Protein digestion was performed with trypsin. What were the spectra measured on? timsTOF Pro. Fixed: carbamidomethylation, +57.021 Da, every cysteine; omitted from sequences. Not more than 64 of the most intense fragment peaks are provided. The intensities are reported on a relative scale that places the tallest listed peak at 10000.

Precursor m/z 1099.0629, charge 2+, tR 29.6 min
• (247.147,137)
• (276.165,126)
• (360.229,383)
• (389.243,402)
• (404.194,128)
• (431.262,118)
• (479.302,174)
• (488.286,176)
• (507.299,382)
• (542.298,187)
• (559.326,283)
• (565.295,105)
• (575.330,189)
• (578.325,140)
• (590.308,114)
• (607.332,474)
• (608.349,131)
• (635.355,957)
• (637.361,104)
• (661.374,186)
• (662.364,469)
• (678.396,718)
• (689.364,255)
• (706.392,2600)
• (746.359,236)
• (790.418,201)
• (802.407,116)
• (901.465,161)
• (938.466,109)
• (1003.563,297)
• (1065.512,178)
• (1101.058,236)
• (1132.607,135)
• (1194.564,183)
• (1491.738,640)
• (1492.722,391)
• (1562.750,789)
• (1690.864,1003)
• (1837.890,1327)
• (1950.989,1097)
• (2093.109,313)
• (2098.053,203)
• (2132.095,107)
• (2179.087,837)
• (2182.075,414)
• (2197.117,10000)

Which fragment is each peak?
276.17: y2 +TR
389.24: y3 +I
575.33: y4 +W
662.36: y5 +S
790.42: y6 +Q
1065.51: y8 +QM(+15.99)
1194.56: y9 +E
1491.74: y12 +PSL
746.36: y12 2+
1562.75: y13 +A
1837.89: y15 +FQ
1950.99: y16 +L
2098.05: y17 +F
247.15: b2 +VF
360.23: b3 +L
507.30: b4 +F
635.36: b5 +Q
706.39: b6 +A
1003.56: b9 +PSL
1132.61: b10 +E
689.36: b6-NH3
479.30: a4
678.40: a6
2197.12: parent

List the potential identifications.
VFLFQAPSLEQM(+15.99)QSWITR - high, 99%